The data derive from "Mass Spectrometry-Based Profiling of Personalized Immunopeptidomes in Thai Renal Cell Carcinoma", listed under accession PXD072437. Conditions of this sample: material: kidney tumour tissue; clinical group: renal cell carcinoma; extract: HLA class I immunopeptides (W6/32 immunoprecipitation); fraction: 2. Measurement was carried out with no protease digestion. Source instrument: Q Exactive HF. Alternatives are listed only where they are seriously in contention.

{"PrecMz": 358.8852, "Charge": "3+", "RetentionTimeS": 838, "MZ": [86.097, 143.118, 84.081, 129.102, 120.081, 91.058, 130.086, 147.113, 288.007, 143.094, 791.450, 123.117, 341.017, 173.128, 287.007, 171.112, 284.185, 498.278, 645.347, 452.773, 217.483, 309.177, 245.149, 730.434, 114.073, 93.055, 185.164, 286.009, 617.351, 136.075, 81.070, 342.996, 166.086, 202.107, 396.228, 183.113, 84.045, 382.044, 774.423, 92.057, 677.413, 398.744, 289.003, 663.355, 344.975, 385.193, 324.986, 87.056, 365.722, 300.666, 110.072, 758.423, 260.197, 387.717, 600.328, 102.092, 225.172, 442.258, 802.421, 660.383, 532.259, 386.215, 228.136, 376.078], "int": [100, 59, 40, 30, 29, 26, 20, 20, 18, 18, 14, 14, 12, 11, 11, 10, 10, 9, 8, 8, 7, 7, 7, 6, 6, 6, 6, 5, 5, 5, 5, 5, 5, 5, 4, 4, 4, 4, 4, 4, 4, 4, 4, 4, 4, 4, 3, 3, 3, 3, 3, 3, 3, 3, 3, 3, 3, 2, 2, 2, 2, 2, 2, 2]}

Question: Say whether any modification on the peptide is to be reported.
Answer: No, nothing to report.

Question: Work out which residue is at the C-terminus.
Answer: Lysine, i.e. K.

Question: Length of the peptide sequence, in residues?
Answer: 9 residues.

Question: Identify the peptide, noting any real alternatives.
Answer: AVLNNRFIK 0.99

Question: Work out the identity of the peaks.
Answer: Imm-K-NH3 at 84.081, Imm-L/I at 86.097, Imm-N at 87.056, Imm-F at 120.081, y1-H2O+ at 129.102, y1-NH3+ at 130.086, a2+ at 143.118, y1+ at 147.113, b2+ at 171.112, LN internal at 228.136, y2+ at 260.197, NNR internal at 385.193, y6-NH3++ at 387.717, y6++ at 396.228, y7++ at 452.773, LNNR internal at 498.278, NNRF internal at 532.259, y5-NH3+ at 660.383, y5+ at 677.413, y6-NH3+ at 774.423, y6+ at 791.450

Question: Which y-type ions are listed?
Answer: y1, y2, y5, y6 and y7.

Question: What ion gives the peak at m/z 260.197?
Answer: m/z 260.197: y2+, the last 2 residues (IK), charge 1+.